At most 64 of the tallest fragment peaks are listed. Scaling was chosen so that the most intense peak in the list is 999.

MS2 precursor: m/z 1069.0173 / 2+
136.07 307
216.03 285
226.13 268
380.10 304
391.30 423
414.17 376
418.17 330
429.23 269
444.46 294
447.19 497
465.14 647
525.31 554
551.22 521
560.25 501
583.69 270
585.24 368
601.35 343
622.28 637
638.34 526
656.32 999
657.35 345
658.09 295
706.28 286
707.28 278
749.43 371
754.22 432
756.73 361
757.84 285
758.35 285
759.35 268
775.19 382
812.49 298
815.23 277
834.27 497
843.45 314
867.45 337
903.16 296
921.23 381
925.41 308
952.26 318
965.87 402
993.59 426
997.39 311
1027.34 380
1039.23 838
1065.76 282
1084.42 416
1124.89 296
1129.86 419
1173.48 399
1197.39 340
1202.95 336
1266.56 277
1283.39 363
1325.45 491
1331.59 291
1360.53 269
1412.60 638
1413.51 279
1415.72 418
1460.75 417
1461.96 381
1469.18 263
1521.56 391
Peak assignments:
m/z 525.31: y4
m/z 638.34: y5
m/z 867.45: y7
m/z 1027.34: y8
m/z 1084.42: y9
m/z 1412.60: y12
m/z 465.14: b4
m/z 925.41: b8
m/z 447.19: b4-H2O
m/z 560.25: b5-H2O
m/z 136.07: Imm-Y
m/z 1413.51: y12 M+1
Sequence: TAEYLFLSQGC[Carbamidomethyl]TQIYTNK (90%)
Mass error: +0.1 ppm; Share of listed intensity explained: 22%; Cleavages seen: 8 of 17; Stretches of unproven order: T1-Y4, L5-F6, L7-S8, T12-Q13, Y15-K18

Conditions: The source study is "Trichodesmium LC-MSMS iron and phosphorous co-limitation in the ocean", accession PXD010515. The sample analysed here came from Trichodesmium erythraeum IMS101. The sample: strain: IMS101. Digestion of the proteins employed trypsin. The data come from Orbitrap Fusion. MS2 resolution: low (0.5 m/z tolerance).